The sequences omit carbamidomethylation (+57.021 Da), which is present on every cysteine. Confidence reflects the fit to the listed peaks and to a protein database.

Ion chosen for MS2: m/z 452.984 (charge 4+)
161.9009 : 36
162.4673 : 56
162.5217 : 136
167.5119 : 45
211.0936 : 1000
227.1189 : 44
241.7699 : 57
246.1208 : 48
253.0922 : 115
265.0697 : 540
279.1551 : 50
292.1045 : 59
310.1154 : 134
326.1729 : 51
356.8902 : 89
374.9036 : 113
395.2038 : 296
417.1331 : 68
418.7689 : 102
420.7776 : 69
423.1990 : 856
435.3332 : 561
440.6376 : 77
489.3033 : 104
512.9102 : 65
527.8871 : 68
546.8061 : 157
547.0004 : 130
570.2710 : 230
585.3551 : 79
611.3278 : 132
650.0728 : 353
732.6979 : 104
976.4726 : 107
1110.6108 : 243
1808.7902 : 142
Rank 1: HDGLFEELEHLVKDK (fairly confident, 90%)
Mods: none
Monoisotopic mass: 1807.9105 Da
Explained intensity: 37%
Cleavages seen: 6 of 14
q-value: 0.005
Cleavage: one end was not made by the enzyme
Order not shown by the fragments: H1-D2, E7-L11, V12-K15
Fragment assignments: 253.0922 b2, 292.1045 b3-H2O, 310.1154 b3, 395.2038 a4, 423.1990 b4, 489.3033 y4, 546.8061 y9-H2O++, 570.2710 b5, 585.3551 y5-NH3, 611.3278 y10-H2O++, 1110.6108 y9

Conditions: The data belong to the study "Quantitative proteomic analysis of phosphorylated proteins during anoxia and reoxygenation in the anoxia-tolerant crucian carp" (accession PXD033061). Sample species: Carassius carassius. Brain tissue lysed, acetone-precipitated, reduced, alkylated and trypsin-digested; phosphopeptides enriched on TiO2; nano-LC C18 50 cm, 180 min gradient; Q Exactive data-dependent top-10 HCD, label-free quantitation. The sample: material: brain; extract: phosphopeptides (TiO2 enrichment). Protein cleavage by trypsin. For these measurements the instrument was Q Exactive.